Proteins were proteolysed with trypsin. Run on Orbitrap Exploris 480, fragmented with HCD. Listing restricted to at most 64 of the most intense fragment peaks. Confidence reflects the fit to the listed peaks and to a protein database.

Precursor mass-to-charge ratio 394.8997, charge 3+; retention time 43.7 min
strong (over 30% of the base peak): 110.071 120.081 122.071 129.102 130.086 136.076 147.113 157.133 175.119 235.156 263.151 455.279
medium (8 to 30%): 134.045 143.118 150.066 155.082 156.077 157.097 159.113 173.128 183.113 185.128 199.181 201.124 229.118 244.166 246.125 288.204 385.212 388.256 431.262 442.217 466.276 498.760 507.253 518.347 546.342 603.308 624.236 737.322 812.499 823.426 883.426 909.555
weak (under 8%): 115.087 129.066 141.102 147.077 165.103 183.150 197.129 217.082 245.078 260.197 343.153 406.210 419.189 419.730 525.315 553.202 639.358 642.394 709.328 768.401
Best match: VSSPGIERPLK (favoured); alternatively VSSPGLERPLK (outside chance)
Measured neutral mass: 1181.677 Da
Peaks accounted for for the first candidate:
| m/z | ion |
|---|---|
| 129.102 | y1-H2O |
| 455.279 | y8(2+) |
| 147.113 | y1 |
| 130.086 | y1-NH3 |
| 812.499 | y7 |
| 159.113 | a2 |
| 909.555 | y8 |
| 260.197 | y2 |
| 642.394 | y5 |